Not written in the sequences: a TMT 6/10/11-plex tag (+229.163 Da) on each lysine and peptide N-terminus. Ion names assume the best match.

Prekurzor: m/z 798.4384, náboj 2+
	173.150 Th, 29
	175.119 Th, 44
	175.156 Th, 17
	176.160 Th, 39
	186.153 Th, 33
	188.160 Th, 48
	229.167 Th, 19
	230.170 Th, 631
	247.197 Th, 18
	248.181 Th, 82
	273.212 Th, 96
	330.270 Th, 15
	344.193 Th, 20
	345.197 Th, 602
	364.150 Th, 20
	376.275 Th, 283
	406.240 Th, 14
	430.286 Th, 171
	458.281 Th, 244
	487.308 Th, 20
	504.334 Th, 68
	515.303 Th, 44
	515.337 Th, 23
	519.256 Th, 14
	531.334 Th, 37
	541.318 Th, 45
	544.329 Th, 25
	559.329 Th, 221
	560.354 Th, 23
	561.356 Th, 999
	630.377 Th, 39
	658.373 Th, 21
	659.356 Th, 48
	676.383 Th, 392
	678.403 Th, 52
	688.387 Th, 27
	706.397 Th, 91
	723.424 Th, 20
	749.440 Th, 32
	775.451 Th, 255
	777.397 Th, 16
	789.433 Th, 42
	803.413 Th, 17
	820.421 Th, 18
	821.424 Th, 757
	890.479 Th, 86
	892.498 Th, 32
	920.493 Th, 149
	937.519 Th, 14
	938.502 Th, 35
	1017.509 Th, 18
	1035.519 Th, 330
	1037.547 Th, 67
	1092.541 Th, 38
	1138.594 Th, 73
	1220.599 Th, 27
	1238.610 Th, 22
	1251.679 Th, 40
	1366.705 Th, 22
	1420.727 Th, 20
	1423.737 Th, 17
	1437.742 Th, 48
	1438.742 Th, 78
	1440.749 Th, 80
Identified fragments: 376.275: y1, 504.334: y2, 561.356: y3, 676.383: y4, 775.451: y5, 890.479: y6, 1037.547: y7, 1138.594: y8, 1251.679: y9, 345.197: b1, 458.281: b2, 559.329: b3, 706.397: b4, 821.424: b5, 920.493: b6, 1035.519: b7, 1092.541: b8, 1220.599: b9, 487.308: y2-NH3, 544.329: y3-NH3, 658.373: y4-H2O, 659.356: y4-NH3, 541.318: b3-H2O, 688.387: b4-H2O, 803.413: b5-H2O, 1017.509: b7-H2O, 430.286: a2, 531.334: a3, 678.403: a4, 892.498: a6, 789.433: prec-H2O^2, 364.150: int(TFD), 230.170: tag ion
Call: DITFDVDGQK
Assignment confidence: 99%
Error: +0.9 ppm; Bond coverage: 9 of 9; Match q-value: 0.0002; Source protein: Probable cytochrome P450 9f2 (Cyp9f2, Q9VG82); Taxon: Drosophila melanogaster; Precursor neutral mass: 1594.862 Da; Order not fixed by the main ion series: none

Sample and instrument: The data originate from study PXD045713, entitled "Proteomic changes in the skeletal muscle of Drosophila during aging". Derived from Drosophila melanogaster. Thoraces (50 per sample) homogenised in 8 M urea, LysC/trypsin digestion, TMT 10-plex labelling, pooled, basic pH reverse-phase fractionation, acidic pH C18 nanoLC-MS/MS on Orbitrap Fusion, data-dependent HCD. The digesting enzyme was trypsin. Note that the data were acquired on Orbitrap Fusion with HCD fragmentation.